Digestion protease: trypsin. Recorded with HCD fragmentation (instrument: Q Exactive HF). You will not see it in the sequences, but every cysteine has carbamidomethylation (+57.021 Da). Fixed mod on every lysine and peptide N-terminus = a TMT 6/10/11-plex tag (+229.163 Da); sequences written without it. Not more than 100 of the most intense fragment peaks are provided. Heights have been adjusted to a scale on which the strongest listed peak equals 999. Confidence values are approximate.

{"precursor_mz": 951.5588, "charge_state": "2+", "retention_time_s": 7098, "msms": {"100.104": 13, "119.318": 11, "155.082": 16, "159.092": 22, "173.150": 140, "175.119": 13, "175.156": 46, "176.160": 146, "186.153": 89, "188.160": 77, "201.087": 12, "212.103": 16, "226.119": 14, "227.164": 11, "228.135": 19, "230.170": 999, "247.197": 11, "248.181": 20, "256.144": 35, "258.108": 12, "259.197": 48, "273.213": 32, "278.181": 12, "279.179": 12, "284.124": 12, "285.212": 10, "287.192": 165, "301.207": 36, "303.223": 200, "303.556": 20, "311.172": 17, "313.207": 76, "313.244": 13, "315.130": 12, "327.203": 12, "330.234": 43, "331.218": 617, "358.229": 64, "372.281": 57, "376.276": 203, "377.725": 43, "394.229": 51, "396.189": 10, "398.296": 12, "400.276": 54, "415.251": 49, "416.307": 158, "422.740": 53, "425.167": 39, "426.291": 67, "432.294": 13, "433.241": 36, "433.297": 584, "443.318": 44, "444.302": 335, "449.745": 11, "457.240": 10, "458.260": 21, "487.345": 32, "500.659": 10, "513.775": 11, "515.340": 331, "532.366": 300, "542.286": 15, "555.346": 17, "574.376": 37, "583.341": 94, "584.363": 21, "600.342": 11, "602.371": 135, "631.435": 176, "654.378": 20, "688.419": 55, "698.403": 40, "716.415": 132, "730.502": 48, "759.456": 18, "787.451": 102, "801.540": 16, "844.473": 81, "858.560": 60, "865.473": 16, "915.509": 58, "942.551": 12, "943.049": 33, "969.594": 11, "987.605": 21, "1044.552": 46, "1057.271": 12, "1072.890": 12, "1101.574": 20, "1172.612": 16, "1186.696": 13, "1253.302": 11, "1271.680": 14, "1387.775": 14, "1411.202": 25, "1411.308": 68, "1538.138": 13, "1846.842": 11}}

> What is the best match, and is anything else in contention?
{"TIASNAGAEGAVVVGK": "99%"}

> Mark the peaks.
internal AE at 201.087 | internal GAV at 228.135 | intact tag at 230.170 | internal GAE at 258.108 | a1 at 303.223 | internal GAEG at 315.130 | internal GAVV at 327.203 | b1 at 331.218 | y1 at 376.276 | a2 at 416.307 | b2-18 at 426.291 | y2 at 433.297 | b2 at 444.302 | a3 at 487.345 | b3 at 515.340 | y3 at 532.366 | a4 at 574.376 | b4-18 at 584.363 | b4 at 602.371 | y4 at 631.435 | a5 at 688.419 | b5-18 at 698.403 | b5 at 716.415 | y5 at 730.502 | a6 at 759.456 | b6 at 787.451 | y6 at 801.540 | b7 at 844.473 | y7 at 858.560 | b8 at 915.509 | prec-18^2+ at 942.551 | prec-17^2+ at 943.049 | y8-18 at 969.594 | y8 at 987.605 | b9 at 1044.552 | b10 at 1101.574 | b11 at 1172.612 | y11 at 1186.696 | b12 at 1271.680 | y13 at 1387.775

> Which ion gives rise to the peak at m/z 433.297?
m/z: 433.297 | Ion: y2 | Description: the last 2 residues (GK), charge 1+

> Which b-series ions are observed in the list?
b1, b2, b3, b4, b5, b6, b7, b8, b9, b10, b11 and b12.